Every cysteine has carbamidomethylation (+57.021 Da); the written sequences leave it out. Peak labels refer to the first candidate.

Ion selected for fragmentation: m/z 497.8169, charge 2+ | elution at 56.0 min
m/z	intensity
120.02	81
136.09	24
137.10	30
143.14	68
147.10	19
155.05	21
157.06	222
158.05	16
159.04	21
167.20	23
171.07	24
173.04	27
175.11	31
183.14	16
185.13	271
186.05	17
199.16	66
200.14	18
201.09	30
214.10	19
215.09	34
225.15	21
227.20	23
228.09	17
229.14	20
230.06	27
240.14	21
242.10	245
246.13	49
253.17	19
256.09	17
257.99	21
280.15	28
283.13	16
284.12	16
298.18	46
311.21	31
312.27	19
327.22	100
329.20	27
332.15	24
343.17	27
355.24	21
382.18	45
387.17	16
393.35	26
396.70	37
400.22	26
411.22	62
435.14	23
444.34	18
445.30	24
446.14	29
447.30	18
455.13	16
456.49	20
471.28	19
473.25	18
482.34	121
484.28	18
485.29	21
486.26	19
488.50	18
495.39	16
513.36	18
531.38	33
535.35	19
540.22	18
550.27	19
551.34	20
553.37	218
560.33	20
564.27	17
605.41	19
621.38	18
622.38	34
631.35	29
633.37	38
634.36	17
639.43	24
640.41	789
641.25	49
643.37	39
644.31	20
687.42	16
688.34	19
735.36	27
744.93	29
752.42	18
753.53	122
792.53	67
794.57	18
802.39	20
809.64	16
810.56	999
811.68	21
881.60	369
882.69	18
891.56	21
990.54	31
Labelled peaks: 157.06 a2, 185.13 y1 or b2, 242.10 b3, 298.18 y2, 327.22 a4, 355.24 b4, 393.35 y3-18, 411.22 y3, 482.34 y4, 485.29 a6, 553.37 y5, 622.38 y6-18, 640.41 y6, 641.25 y6 isotope, 753.53 y7, 810.56 y8, 811.68 y8 isotope, 881.60 y9, 882.69 y9 isotope
Interpretation: LAGLSAALLR(+10)
Est. probability: 99%
Alternatives: n/a
Mods: a heavy SILAC label on R10
Formula: C38[13C]6H81N9[15N]4O12
Monoisotopic mass: 993.6210 Da
Mass error: -1.8 ppm
Cleavages seen: 8 of 9
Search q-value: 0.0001
Protein: Succinate-semialdehyde dehydrogenase, mitochondrial (ALDH5A1, P51649)
Residues: 51-60
Organism: Homo sapiens
Measured neutral mass: 993.619 Da

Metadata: The analysed material came from Homo sapiens. Proteins were proteolysed with trypsin. The instrument in this experiment was Orbitrap Ascend; ions were fragmented by HCD. Low-resolution MS/MS; allow 0.5 m/z on fragment masses.